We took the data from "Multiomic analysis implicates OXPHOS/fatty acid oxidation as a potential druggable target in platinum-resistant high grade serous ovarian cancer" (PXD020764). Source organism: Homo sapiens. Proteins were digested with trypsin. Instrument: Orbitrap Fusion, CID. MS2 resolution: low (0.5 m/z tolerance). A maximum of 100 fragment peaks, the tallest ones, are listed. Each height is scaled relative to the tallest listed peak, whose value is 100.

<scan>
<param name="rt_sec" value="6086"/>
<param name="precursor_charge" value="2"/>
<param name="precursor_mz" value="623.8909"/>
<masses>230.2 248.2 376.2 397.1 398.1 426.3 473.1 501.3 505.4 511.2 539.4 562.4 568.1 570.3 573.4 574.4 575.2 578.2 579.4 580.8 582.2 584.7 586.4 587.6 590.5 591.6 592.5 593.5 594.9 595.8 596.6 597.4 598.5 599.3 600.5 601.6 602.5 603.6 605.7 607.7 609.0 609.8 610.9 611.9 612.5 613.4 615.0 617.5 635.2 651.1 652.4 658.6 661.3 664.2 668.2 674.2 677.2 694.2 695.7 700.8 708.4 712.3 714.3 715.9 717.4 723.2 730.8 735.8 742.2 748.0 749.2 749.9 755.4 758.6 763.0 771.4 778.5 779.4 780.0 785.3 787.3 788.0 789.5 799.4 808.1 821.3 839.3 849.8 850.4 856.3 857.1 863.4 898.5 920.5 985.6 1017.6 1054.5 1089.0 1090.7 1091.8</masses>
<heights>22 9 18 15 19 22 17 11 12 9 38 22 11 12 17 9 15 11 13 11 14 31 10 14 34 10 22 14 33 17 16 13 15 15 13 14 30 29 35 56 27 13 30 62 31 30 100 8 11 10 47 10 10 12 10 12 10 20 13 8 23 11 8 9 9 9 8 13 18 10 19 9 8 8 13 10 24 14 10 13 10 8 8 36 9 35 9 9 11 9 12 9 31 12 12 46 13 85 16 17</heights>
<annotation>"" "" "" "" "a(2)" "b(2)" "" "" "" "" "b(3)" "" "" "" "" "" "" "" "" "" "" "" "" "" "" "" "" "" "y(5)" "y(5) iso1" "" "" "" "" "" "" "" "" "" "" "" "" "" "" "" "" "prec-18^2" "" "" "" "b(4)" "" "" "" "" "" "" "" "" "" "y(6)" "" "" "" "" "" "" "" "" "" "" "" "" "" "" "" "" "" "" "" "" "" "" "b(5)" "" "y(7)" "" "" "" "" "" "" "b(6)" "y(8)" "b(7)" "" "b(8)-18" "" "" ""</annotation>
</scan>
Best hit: [+229.1629]-PVLIFVSSR
Confidence in the match: firm
Modified residues: a TMT 6/10/11-plex tag on the N-terminus
Molecular formula: C56[13C]4H100N13[15N]O14
Calculated monoisotopic mass: 1245.7648 Da
Explained intensity: 23%
Cleavages seen: 7 of 8
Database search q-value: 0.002
Observed mass: 1245.767 Da